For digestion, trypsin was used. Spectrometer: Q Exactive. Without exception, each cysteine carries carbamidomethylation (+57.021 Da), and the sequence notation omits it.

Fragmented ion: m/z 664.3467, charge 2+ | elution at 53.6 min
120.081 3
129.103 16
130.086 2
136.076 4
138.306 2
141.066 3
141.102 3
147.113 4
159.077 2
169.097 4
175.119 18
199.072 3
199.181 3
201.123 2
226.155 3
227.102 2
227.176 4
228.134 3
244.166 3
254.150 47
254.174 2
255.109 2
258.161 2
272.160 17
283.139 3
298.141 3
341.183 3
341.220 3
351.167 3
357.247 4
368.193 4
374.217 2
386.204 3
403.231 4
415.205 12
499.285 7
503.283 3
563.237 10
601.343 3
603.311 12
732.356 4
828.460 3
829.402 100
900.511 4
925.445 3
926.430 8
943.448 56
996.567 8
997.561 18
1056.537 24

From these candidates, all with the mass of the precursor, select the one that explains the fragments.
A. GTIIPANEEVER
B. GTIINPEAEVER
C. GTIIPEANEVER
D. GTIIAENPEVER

(B)
Ion types: b and y; matched: 7 for A, 12 for B, 7 for C and 7 for D.

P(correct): 99%
Fragment matches:
175.119,y1
403.231,y3
603.311,y5
732.356,y6
829.402,y7
415.205,y7²⁺
943.448,y8
1056.537,y9
159.077,b2
272.160,b3
499.285,b5
925.445,b9
386.204,y3-NH3
926.430,y8-NH3
141.066,b2-H2O
254.150,b3-H2O
244.166,a3
199.181,internal II-CO
227.102,internal PE
227.176,internal II
228.134,internal IN
298.141,internal PEA
341.220,internal IIN